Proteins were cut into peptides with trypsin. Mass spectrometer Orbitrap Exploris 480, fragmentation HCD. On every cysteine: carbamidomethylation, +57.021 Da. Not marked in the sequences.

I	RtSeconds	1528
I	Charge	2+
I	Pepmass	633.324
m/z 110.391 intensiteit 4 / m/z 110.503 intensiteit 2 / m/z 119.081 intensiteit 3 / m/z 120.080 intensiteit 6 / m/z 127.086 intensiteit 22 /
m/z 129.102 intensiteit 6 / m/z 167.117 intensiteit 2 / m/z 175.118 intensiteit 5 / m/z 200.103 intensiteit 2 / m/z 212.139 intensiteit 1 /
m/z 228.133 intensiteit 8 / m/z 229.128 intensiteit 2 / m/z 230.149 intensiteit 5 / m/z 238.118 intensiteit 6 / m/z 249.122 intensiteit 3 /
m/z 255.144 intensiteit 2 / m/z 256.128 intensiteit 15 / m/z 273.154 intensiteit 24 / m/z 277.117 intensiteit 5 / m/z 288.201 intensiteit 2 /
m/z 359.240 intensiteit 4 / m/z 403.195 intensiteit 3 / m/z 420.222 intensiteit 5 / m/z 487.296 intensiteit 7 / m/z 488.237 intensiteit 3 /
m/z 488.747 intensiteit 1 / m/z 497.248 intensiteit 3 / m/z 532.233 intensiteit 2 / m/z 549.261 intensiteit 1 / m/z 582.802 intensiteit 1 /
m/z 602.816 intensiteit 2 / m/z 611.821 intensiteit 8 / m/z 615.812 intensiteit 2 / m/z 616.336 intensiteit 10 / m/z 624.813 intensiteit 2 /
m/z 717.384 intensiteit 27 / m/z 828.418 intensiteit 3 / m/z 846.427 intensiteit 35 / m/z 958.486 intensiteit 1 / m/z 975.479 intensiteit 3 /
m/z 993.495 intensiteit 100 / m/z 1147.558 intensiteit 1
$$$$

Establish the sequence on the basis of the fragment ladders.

The uncharged mass of the precursor at m/z 633.324 (2+) is 1264.633 Da.

For the y series, read from the C-terminus and start from water plus a proton (19.018):
y1 175.118: +156.100 = R
y2 288.201: +113.083 = L/I
y3 359.240: +71.039 = A
y4 487.296: +128.056 = Q
y5 616.336: +129.040 = E
y6 717.384: +101.048 = T
y7 846.427: +129.043 = E
y8 993.495: +147.068 = F
What remains between the final y ion and the whole peptide (MH+)? 272.15 = residues not identified by this step

With a proton (1.007) as the starting point, the b ladder from the N-terminus reads:
b(n) 273.154: +272.147 = residues not identified by this step
b(n) 420.222: +147.068 = F
b(n) 549.261: +129.039 = E

These steps get as far as [272.147]FETEQALR, leaving the gaps open. L = Leu or Ile.

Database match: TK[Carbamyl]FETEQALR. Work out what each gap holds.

272.147 = TK[Carbamyl] (calculated 272.148)
Its calculated mass is 1264.641 Da, and the precursor gives 1264.633.

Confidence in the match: strong
Peak annotations: 120.080 Imm-F | 175.118 y1 | 200.103 internal-QA | 249.122 internal-FE-CO | 255.144 b2-H2O | 256.128 b2-NH3 | 273.154 b2 | 277.117 internal-FE | 288.201 y2 | 359.240 y3 | 403.195 b3-NH3 | 420.222 b3 | 487.296 y4 | 497.248 y8++ | 532.233 b4-NH3 | 549.261 b4 | 582.802 y9++ | 616.336 y5 | 624.813 precursor-NH3++ | 717.384 y6 | 828.418 y7-H2O | 846.427 y7 | 975.479 y8-H2O | 993.495 y8 | 1147.558 y9-NH3